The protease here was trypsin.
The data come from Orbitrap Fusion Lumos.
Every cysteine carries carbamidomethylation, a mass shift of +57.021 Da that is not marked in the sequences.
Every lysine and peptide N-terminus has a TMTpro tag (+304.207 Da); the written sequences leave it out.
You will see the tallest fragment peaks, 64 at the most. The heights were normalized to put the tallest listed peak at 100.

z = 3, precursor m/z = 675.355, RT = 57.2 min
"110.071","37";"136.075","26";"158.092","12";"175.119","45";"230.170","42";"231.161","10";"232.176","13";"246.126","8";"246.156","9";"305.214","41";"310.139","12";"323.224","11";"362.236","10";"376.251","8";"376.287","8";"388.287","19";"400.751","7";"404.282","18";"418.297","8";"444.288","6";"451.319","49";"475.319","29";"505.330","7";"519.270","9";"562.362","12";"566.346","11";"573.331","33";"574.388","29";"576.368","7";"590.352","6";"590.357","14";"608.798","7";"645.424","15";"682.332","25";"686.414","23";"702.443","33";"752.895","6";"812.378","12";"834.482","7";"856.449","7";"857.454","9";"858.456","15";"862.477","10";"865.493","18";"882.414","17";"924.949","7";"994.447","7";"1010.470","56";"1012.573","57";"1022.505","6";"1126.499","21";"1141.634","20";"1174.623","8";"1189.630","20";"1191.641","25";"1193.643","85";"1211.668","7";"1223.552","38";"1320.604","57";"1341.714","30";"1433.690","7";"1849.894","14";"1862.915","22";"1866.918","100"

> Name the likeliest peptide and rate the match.
VAVAGCCHGELDK
Confidence in the match: 0.99

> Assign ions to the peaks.
110.071  imm H
305.214  intact tag
376.287  a1
404.282  b1
451.319  y1
475.319  b2
566.346  y2
574.388  b3
608.798  b9++
645.424  b4
702.443  b5
834.482  a6
862.477  b6
865.493  y5
1022.505  b7

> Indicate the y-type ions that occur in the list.
y1, y2 and y5.

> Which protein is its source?
Lariat debranching enzyme (Dbr1, Q923B1), residues 3 to 15.

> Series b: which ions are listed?
b1, b2, b3, b4, b5, b6, b7 and b9.

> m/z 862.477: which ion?
The ion b6 accounts for m/z 862.477: the first 6 residues (VAVAGC), charge 1+.